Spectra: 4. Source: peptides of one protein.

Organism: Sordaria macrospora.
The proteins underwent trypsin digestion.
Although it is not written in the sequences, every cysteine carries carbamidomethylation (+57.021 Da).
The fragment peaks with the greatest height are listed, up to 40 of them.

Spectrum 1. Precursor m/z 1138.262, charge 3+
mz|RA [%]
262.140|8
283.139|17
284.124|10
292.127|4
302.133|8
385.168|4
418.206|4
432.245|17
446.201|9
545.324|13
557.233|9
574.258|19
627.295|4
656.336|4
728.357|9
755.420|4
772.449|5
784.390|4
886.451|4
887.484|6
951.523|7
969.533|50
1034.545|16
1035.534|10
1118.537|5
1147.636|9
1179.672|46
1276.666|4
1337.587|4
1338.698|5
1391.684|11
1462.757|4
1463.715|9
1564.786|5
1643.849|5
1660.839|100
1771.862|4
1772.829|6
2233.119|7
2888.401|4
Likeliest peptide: ATEIANQKLPLPANYQPTADELFDQVLGLDK (prob. 0.99)
Annotated peaks: 262.140: y2+, 283.139: int(PAN), 284.124: b3-H2O+, 292.127: int(YQ), 302.133: b3+, 385.168: int(PTAD), 432.245: y4+, 446.201: int(PANY), 545.324: y5+, 574.258: int(PANYQ), 627.295: int(PTADEL), 656.336: int(PLPANY), 728.357: b7+, 755.420: y7-NH3+, 772.449: y7+, 886.451: y16-NH3++, 887.484: y8+, 951.523: b9-H2O+, 969.533: b9+, 1034.545: y9+, 1147.636: y10+, 1179.672: b11+, 1276.666: y11+, 1391.684: y12+, 1462.757: y13+, 1660.839: y15+, 1771.862: y16-NH3+

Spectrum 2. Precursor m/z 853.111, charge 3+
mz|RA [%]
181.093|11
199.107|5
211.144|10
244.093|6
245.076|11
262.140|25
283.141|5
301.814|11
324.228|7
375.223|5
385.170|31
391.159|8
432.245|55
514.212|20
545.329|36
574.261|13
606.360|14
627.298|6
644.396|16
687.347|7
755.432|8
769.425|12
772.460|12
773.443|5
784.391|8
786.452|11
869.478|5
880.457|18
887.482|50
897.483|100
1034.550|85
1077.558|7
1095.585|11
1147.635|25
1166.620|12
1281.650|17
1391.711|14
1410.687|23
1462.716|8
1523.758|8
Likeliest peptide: LPLPANYQPTADELFDQVLGLDK (prob. 0.99)
Annotated peaks: 199.107: int(PT), 211.144: b2+, 244.093: int(DQ), 245.076: int(DE), 262.140: y2+, 283.141: int(PAN), 324.228: b3+, 375.223: y3+, 385.170: int(PTAD), 391.159: int(FDQ), 432.245: y4+, 514.212: int(PTADE), 545.329: y5+, 574.261: int(PANYQ), 606.360: b6+, 627.298: int(PTADEL), 644.396: y6+, 687.347: y12-H2O++, 755.432: y7-NH3+, 769.425: b7+, 772.460: y7+, 869.478: y8-H2O+, 880.457: b8-NH3+, 887.482: y8+, 897.483: b8+, 1034.550: y9+, 1095.585: b10+, 1147.635: y10+, 1166.620: b11+, 1281.650: b12+, 1391.711: y12+, 1410.687: b13+

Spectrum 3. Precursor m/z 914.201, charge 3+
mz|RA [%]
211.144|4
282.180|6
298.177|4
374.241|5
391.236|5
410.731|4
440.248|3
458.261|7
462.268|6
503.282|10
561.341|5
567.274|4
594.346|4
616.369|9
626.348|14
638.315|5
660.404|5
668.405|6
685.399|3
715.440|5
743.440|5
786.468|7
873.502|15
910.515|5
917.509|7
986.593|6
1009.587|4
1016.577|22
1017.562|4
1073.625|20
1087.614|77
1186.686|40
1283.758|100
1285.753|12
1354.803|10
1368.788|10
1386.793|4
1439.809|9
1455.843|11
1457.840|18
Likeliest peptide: KLDTPAPPPVAVVTAPISLSAVIEVQK (prob. 0.99)
Annotated peaks: 211.144: int(PI), 282.180: int(API), 298.177: int(PIS), 374.241: y3+, 391.236: int(PPPV), 410.731: b8++, 440.248: b4-H2O+, 458.261: b4+, 462.268: int(PPPVA), 503.282: y4+, 561.341: int(PPPVAV), 616.369: y5+, 626.348: b6+, 685.399: b14-NH3++, 715.440: y6+, 786.468: y7+, 873.502: y8+, 917.509: b9+, 986.593: y9+, 1009.587: y20++, 1016.577: b10+, 1073.625: y10+, 1087.614: b11+, 1186.686: b12+, 1283.758: y12+, 1285.753: b13+, 1354.803: y13+, 1368.788: b14-H2O+, 1386.793: b14+, 1439.809: b15-H2O+, 1455.843: y14+, 1457.840: b15+

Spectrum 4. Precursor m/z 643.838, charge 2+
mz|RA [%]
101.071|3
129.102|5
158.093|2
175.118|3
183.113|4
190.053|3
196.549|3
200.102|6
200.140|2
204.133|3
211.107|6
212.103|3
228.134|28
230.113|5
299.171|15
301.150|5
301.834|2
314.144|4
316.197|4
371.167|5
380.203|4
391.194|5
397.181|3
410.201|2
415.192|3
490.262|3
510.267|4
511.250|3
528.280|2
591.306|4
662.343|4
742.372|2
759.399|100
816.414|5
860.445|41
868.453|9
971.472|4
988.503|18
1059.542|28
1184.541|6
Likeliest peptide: INAQTPATVSER (prob. 0.99)
Annotated peaks: 101.071: Imm-Q, 158.093: y1-NH3+, 175.118: y1+, 200.102: int(AQ), 200.140: a2+, 211.107: b2-NH3+, 212.103: int(QT-H2O), 228.134: b2+, 230.113: int(QT), 299.171: b3+, 301.150: int(AQT), 314.144: int(NAQ), 380.203: y7++, 391.194: y3+, 410.201: b4-NH3+, 415.192: int(NAQT), 490.262: y4+, 510.267: b5-H2O+, 511.250: b5-NH3+, 528.280: b5+, 591.306: y5+, 662.343: y6+, 742.372: y7-NH3+, 759.399: y7+, 860.445: y8+, 971.472: y9-NH3+, 988.503: y9+, 1059.542: y10+

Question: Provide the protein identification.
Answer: Uncharacterized protein (SMACR_00137, A0A8S8ZMI0).

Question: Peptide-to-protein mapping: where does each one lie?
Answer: INAQTPATVSER (152-163), KLDTPAPPPVAVVTAPISLSAVIEVQK (195-221), ATEIANQKLPLPANYQPTADELFDQVLGLDK (240-270), LPLPANYQPTADELFDQVLGLDK (248-270).

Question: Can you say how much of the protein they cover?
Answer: Residues covered: 70; residues in the protein: 361; coverage: 19%.